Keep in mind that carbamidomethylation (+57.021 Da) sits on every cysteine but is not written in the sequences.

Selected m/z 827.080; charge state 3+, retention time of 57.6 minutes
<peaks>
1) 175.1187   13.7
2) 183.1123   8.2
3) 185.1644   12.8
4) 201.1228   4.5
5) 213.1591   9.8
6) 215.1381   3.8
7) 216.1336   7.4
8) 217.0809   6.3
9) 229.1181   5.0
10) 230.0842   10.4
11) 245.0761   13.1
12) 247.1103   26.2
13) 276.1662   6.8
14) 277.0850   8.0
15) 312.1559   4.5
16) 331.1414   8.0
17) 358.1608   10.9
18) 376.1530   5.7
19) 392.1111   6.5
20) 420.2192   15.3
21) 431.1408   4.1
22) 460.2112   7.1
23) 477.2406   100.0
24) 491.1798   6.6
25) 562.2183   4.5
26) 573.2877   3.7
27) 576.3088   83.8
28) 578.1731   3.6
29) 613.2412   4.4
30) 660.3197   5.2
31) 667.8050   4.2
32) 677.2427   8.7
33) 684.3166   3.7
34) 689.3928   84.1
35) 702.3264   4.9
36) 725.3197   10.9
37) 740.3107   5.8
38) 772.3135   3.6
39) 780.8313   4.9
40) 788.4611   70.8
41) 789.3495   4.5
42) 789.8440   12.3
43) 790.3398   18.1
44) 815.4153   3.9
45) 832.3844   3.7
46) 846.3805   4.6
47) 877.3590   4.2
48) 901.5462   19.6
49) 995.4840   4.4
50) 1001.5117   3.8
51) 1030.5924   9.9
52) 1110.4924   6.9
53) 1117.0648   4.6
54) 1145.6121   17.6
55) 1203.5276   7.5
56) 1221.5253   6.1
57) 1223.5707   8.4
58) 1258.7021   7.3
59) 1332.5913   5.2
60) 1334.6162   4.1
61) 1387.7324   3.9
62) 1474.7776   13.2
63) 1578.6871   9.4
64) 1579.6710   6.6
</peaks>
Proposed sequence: VM(+15.99)EDADLSKSEIDEIVLVGGSTR (prob. 99%)
PTMs: oxidation on M2 | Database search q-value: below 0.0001 | Protein: BiP (Q41074) | Taxon: Phaeodactylum tricornutum
Ions assigned:
  175.1187 y_1
  183.1123 b_2-CH4SO
  185.1644 int. IV-CO
  201.1228 int. LS
  213.1591 int. IV
  216.1336 int. SK
  217.0809 int. SE
  229.1181 int. DL
  245.0761 int. ED
  247.1103 b_2
  276.1662 y_2
  277.0850 int. M(+15.99)E
  312.1559 b_3-CH4SO
  358.1608 int. EID
  376.1530 b_3
  392.1111 int. M(+15.99)ED
  420.2192 y_4
  431.1408 int. EDAD
  460.2112 y_5-NH3
  477.2406 y_5
  491.1798 b_4
  562.2183 b_5
  576.3088 y_6
  613.2412 b_6-CH4SO
  667.8050 b_12^2
  677.2427 b_6
  689.3928 y_7
  725.3197 b_13^2
  772.3135 b_7-H2O
  780.8313 b_14-H2O^2
  788.4611 y_8
  789.8440 b_14^2
  790.3398 b_14^2 M+1
  846.3805 b_15^2
  877.3590 b_8
  901.5462 y_9
  1030.5924 y_10
  1117.0648 y_21^2
  1145.6121 y_11
  1203.5276 b_11-H2O
  1221.5253 b_11
  1258.7021 y_12
  1334.6162 b_12
  1387.7324 y_13
  1474.7776 y_14
  1578.6871 b_14

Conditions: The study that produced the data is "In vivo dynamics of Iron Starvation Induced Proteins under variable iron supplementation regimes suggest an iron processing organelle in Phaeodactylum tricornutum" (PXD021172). Organism of origin: Phaeodactylum tricornutum. Experimental condition: material: cells. Peptides were generated by digestion with trypsin. Analysis was carried out on Q Exactive Plus.